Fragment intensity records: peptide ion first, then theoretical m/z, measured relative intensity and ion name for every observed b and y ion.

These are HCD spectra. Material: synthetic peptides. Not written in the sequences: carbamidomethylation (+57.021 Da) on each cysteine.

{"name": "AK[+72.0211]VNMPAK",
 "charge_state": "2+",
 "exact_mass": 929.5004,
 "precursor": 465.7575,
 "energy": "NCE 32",
 "ions": {"659.354": [100, "y6+"], "315.203": [70, "y3+"], "272.160": [64, "b2+"], "560.286": [35, "y5+"], "147.113": [27, "y1+"], "430.239": [21, "y7++"], "446.243": [13, "y4+"], "371.229": [12, "b3+"], "218.150": [10, "y2+"], "616.312": [8, "b5+"], "859.471": [6, "y7+"], "713.365": [2, "b6+"], "308.660": [1, "b5++"]}}

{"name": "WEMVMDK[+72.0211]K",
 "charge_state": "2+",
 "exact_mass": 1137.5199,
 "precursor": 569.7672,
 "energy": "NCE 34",
 "ions": {"147.113": [100, "y1+"], "347.229": [59, "y2+"], "462.256": [20, "y3+"], "792.305": [19, "b6+"], "297.152": [8, "y4++"], "677.279": [8, "b5+"], "316.129": [5, "b2+"]}}

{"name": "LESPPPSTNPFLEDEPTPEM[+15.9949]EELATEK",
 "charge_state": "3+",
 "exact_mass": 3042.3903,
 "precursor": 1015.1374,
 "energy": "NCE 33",
 "ions": {"243.134": [100, "b2+"], "923.447": [77, "b9+"], "147.113": [60, "y1+"], "448.240": [57, "y4+"], "330.166": [57, "b3+"], "819.409": [56, "y7+"], "1167.568": [46, "b11+"], "561.324": [44, "y5+"], "276.155": [41, "y2+"], "377.203": [38, "y3+"], "690.367": [34, "y6+"], "809.404": [33, "b8+"], "524.271": [32, "b5+"], "1280.652": [23, "b12+"]}}

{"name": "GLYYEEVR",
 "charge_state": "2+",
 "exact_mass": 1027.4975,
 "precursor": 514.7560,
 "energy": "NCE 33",
 "ions": {"175.119": [100, "y1+"], "695.336": [83, "y5+"], "858.399": [72, "y6+"], "532.273": [51, "y4+"], "274.187": [23, "y2+"], "403.230": [16, "y3+"], "171.113": [16, "b2+"], "334.176": [7, "b3+"]}}

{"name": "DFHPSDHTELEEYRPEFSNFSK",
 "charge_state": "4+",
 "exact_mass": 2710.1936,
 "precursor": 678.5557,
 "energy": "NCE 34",
 "ions": {"400.162": [100, "b3+"], "147.113": [80, "y1+"], "771.354": [69, "y19+++"], "234.145": [61, "y2+"], "823.396": [46, "y13++"], "637.812": [43, "y10++"], "938.442": [37, "y15++"], "887.918": [33, "y14++"], "766.854": [30, "y12++"], "955.452": [28, "y8+"], "533.715": [22, "b9++"], "699.273": [22, "b6+"], "381.213": [18, "y3+"], "418.670": [16, "b7++"], "702.333": [15, "y11++"], "1166.001": [13, "b19++"], "1108.000": [13, "y18++"], "1108.980": [12, "b18++"], "836.332": [12, "b7+"], "1006.971": [11, "y16++"], "582.288": [11, "y5+"], "1065.464": [11, "b17++"], "590.257": [11, "b10++"], "739.656": [9, "b18+++"], "313.131": [8, "b8+++"], "469.194": [7, "b8++"], "1064.484": [7, "y17++"], "534.223": [7, "b13+++"], "478.230": [7, "y8++"], "739.003": [7, "y18+++"], "729.357": [7, "y6+"], "710.645": [6, "b17+++"], "356.146": [6, "b9+++"], "661.622": [6, "b16+++"], "654.778": [6, "b11++"], "495.256": [5, "y4+"], "263.103": [4, "b2+"]}}

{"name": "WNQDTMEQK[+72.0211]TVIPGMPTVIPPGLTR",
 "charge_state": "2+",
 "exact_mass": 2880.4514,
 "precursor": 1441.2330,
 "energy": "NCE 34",
 "ions": {"640.378": [100, "y6+"], "1335.745": [87, "y13+"], "1050.631": [26, "y10+"], "1448.829": [18, "y14+"], "175.119": [11, "y1+"], "753.462": [10, "y7+"], "1547.898": [8, "y15+"], "301.130": [6, "b2+"], "1648.945": [5, "y16+"], "1033.404": [5, "b8+"], "543.325": [5, "y5+"], "1233.521": [4, "b9+"], "544.215": [4, "b4+"]}}

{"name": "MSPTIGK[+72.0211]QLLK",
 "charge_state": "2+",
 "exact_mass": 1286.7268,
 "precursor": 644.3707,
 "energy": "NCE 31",
 "ions": {"535.334": [100, "y9++"], "758.477": [88, "y6+"], "871.561": [62, "y7+"], "972.609": [40, "y8+"], "1069.662": [32, "y9+"], "147.113": [29, "y1+"], "219.080": [21, "b2+"], "260.197": [21, "y2+"], "587.286": [9, "b6+"], "701.456": [9, "y5+"], "578.850": [9, "y10++"], "1156.694": [8, "y10+"], "501.340": [7, "y4+"], "417.180": [7, "b4+"], "373.281": [7, "y3+"], "787.402": [6, "b7+"], "1028.544": [3, "b9+"], "915.460": [3, "b8+"], "486.808": [2, "y8++"], "436.284": [1, "y7++"], "530.264": [1, "b5+"], "571.318": [1, "b10++"], "394.205": [1, "b7++"]}}

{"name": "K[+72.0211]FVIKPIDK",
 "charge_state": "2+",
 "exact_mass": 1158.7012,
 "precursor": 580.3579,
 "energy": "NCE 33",
 "ions": {"472.277": [100, "y4+"], "812.524": [71, "y7+"], "447.260": [58, "b3+"], "348.192": [49, "b2+"], "713.456": [39, "y6+"], "600.372": [34, "y5+"], "959.592": [30, "y8+"], "262.140": [20, "y2+"], "147.113": [16, "y1+"], "560.344": [9, "b4+"], "1013.603": [9, "b8+"], "480.300": [6, "y8++"], "898.576": [6, "b7+"], "375.224": [3, "y3+"], "785.492": [3, "b6+"], "406.766": [2, "y7++"], "688.439": [1, "b5+"], "507.305": [1, "b8++"], "393.250": [1, "b6++"]}}

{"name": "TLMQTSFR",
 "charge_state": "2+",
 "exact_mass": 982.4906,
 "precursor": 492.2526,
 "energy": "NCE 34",
 "ions": {"175.119": [100, "y1+"], "215.139": [67, "b2+"], "769.366": [21, "y6+"], "638.326": [17, "y5+"], "510.267": [9, "y4+"], "322.187": [5, "y2+"], "409.219": [4, "y3+"]}}

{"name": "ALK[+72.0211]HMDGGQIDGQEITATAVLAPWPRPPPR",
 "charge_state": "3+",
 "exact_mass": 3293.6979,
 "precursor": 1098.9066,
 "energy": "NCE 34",
 "ions": {"1029.068": [100, "y19++"], "1264.174": [79, "y24++"], "1321.688": [69, "y25++"], "1387.208": [61, "y26++"], "1455.738": [31, "y27++"], "385.245": [30, "b3+"], "522.303": [28, "b4+"], "466.277": [23, "y4+"], "1086.582": [23, "y20++"], "1143.124": [18, "y21++"], "1235.664": [16, "y23++"], "653.344": [16, "b5+"], "768.371": [15, "b6+"], "1010.472": [14, "b9+"], "1002.563": [14, "y8+"], "872.007": [14, "y16++"], "537.304": [14, "y9++"], "501.785": [14, "y8++"], "1238.583": [12, "b11+"], "175.119": [11, "y1+"], "593.846": [8, "y10++"], "1123.556": [8, "b10+"], "815.465": [8, "y15++"], "776.857": [7, "b14++"], "1207.153": [7, "y22++"], "1186.684": [6, "y10+"], "678.899": [6, "y12++"], "729.422": [6, "y13++"], "764.941": [5, "y14++"], "936.528": [5, "y17++"], "719.431": [5, "y6+"], "360.219": [5, "y6++"], "882.414": [4, "b8+"], "185.128": [4, "b2+"], "1423.663": [4, "b13+"], "825.392": [3, "b7+"]}}

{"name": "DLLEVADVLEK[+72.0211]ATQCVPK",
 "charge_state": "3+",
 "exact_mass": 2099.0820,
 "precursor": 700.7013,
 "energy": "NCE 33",
 "ions": {"244.166": [100, "y2+"], "229.118": [85, "b2+"], "342.202": [41, "b3+"], "471.245": [25, "b4+"], "147.113": [20, "y1+"], "756.377": [16, "b7+"], "855.446": [14, "b8+"], "570.313": [11, "b5+"], "343.234": [11, "y3+"], "641.350": [8, "b6+"], "799.420": [5, "b14++"], "1097.573": [3, "b10+"], "968.530": [3, "b9+"], "928.969": [2, "b16++"]}}

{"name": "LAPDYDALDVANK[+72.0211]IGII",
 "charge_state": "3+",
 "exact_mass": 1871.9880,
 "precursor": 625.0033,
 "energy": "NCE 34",
 "ions": {"132.102": [100, "y1+"], "675.298": [55, "b6+"], "185.128": [40, "b2+"], "746.336": [33, "b7+"], "974.447": [20, "b9+"], "245.186": [16, "y2+"], "1258.595": [13, "b12+"], "859.420": [11, "b8+"], "560.271": [10, "b5+"], "1073.515": [8, "b10+"], "397.208": [7, "b4+"], "415.292": [7, "y4+"], "302.207": [6, "y3+"], "1144.552": [4, "b11+"]}}